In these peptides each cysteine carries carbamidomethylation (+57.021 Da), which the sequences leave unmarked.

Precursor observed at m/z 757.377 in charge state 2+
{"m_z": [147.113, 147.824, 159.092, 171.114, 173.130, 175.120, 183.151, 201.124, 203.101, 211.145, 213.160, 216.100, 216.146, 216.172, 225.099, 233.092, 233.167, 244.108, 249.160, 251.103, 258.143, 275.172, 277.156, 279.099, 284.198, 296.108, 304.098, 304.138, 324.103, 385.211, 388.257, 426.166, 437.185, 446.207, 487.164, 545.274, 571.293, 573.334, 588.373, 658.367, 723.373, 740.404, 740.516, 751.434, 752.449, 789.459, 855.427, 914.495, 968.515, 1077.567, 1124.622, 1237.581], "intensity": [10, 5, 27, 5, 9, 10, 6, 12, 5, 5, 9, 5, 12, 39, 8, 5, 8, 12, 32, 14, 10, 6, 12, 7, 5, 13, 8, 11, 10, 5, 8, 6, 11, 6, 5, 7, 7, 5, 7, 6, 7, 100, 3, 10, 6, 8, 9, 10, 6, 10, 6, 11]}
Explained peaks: 147.113 = y1 +K, 275.172 = y2 +Q, 388.257 = y3 +L, 588.373 = y5 +TV, 751.434 = y6 +Y, 914.495 = y7 +Y, 1077.567 = y8 +Y, 1237.581 = y9 +C, 277.156 = b2 +LY, 437.185 = b3 +C, 258.143 = y2-NH3, 249.160 = a2, 487.164 = int(YCY)
Plausible peptides:
1) LYCYYYTVLQK	secure, 99%
Matched intensity: 25%
Cleavages seen: 8 of 10
Taxon: Bos taurus
Neutral mass: 1512.739 Da
Order not fixed by the main ion series: L1-Y2, T7-V8

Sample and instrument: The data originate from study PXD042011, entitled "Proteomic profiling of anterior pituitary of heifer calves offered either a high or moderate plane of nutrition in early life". The sample is from Bos taurus. Sample details: material: anterior pituitary; time: 21 weeks of age. Digestion was done with trypsin. These are HCD spectra acquired on Q Exactive HF.